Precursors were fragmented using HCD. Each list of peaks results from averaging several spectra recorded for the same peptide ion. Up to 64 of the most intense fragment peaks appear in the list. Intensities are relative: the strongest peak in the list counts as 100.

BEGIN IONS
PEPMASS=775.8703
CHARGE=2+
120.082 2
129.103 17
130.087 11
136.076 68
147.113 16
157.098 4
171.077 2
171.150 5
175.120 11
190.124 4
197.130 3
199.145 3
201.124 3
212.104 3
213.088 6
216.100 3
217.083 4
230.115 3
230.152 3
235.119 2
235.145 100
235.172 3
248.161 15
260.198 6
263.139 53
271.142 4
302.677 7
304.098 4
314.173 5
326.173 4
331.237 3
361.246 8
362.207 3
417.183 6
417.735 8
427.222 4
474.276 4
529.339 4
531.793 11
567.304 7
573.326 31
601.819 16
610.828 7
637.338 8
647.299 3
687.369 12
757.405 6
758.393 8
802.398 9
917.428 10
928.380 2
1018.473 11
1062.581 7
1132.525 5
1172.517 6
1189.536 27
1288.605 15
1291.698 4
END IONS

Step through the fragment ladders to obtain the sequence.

The neutral mass calculated from the precursor m/z 775.8703 and charge 2+ is 1549.726 Da.

With water plus a proton (19.018) as the starting point, the y ladder from the C-terminus reads:
y1 147.113: +128.095 = K
y2 248.161: +101.048 = T
y3 361.246: +113.085 = L/I
y5 573.326: +212.080 = a gap that could be D + P
y6 687.369: +114.043 = N
y7 802.398: +115.029 = D
y8 917.428: +115.030 = D
y9 1018.473: +101.045 = T
y10 1132.525: +114.052 = N
y11 1189.536: +57.011 = G
y12 1288.605: +99.069 = V
Whole peptide (MH+) minus the last y ion: 262.13 = a gap that could be V + Y

Reading from the N-terminal end, the b series starts at a proton (1.007):
b2 263.139: +262.132 = a gap that could be V + Y
b3 362.207: +99.068 = V

Partial sequence: <262.132>VGNTDDN<212.080>LTK. Leu and Ile weigh the same, so both are written L.

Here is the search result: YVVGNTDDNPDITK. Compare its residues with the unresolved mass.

YV accounts for the 262.132 gap (calc. 262.132).
PD accounts for the 212.080 gap (calc. 212.080).
The peptide's calculated mass is 1549.726 Da.

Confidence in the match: 99%
Annotated peaks: 235.145: a2 | 136.076: imm Y | 263.139: b2 | 573.326: y5 | 1189.536: y11 | 129.103: y1-18 | 147.113: y1 | 248.161: y2 | 1288.605: y12 | 687.369: y6 | 130.087: y1-17 | 1018.473: y9 | 917.428: y8 | 802.398: y7 | 361.246: y3 | 213.088: internal PD | 1132.525: y10 | 171.150: internal VV-28 | 427.222: internal PDIT | 157.098: internal VG | 217.083: internal TD | 326.173: internal PDI | 271.142: internal VGN | 216.100: internal NT | 199.145: internal VV | 212.104: internal NP | 230.152: y2-18 | 362.207: b3